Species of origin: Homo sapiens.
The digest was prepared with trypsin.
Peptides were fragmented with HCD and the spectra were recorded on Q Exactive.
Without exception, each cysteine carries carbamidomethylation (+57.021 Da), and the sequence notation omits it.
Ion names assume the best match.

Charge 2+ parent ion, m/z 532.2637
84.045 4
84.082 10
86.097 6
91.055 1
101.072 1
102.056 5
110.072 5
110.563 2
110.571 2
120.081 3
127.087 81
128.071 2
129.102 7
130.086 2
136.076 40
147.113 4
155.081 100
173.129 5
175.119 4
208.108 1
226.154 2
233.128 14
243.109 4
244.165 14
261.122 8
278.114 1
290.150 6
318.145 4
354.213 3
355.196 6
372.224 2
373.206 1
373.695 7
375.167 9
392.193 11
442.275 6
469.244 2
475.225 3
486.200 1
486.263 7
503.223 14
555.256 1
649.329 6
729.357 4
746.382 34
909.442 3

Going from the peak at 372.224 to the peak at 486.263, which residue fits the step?
The two peaks differ by 114.039; this matches asparagine (N), residue mass 114.043.

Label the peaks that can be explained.
y_1: 147.113
y_2: 244.165
y_3: 372.224
y_4: 486.263
y_5: 649.329
y_6: 746.382
y_6^2+: 373.695
y_7: 909.442
b_2: 155.081
b_3: 318.145
y_1-H2O: 129.102
y_1-NH3: 130.086
y_2-H2O: 226.154
y_3-H2O: 354.213
y_3-NH3: 355.196
y_4-NH3: 469.244
y_6-NH3: 729.357
a_2: 127.087
a_3: 290.150
int(PY-CO): 233.128
int(NQ): 243.109
int(PY): 261.122
int(YN): 278.114
int(PYN): 375.167
int(PYNQ): 503.223
Imm-Q-NH3: 84.045
Imm-K-NH3: 84.082
Imm-Q: 101.072
Imm-Y: 136.076

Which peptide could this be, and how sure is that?
1. GPYPYNQPK 99%